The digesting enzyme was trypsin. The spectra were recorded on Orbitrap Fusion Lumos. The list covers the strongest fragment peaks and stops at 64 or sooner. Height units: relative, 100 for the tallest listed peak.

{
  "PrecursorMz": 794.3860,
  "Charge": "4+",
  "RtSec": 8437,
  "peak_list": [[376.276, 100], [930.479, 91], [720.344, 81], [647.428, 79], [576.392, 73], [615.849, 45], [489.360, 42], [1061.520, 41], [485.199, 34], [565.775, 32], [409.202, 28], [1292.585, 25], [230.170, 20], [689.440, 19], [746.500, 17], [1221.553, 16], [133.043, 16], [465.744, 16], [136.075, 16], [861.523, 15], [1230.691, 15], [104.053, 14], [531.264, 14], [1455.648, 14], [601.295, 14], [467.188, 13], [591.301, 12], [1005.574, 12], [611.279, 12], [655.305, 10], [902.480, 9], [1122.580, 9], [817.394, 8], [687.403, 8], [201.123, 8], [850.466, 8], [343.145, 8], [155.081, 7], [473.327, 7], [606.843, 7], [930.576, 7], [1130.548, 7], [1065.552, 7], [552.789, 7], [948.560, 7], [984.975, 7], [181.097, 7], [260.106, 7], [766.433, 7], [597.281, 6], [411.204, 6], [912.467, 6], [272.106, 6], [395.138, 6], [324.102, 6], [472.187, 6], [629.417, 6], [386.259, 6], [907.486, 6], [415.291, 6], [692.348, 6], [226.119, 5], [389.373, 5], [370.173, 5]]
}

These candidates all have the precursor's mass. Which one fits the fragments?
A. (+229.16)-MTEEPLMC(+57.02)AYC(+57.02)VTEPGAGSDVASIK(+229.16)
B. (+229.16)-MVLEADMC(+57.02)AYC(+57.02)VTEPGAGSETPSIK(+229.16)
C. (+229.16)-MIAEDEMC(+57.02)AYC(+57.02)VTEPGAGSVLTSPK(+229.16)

A, peptide (+229.16)-MTEEPLMC(+57.02)AYC(+57.02)VTEPGAGSDVASIK(+229.16). Matches (b and y ions) = 18 for A, 3 for B and 2 for C.

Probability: 99%
What each peak is: 104.053 (imm M), 133.043 (imm C(cam)), 136.075 (imm Y), 155.081 (internal PG), 201.123 (internal VT), 226.119 (internal PGA), 230.170 (tag ion), 260.106 (internal C(+57.02)V), 324.102 (internal YC(+57.02)), 370.173 (internal PGAGS), 376.276 (y1), 395.138 (internal C(+57.02)AY), 485.199 (internal PGAGSD), 489.360 (y2), 576.392 (y3), 591.301 (b3), 606.843 (y11-H2O²⁺), 615.849 (y11²⁺), 629.417 (y4-H2O), 647.428 (y4), 692.348 (a4), 720.344 (b4), 746.500 (y5), 817.394 (b5), 861.523 (y6), 902.480 (a6), 912.467 (b6-H2O), 930.479 (b6), 948.560 (y7), 1005.574 (y8), 1061.520 (b7), 1221.553 (b8), 1230.691 (y11), 1292.585 (b9), 1455.648 (b10)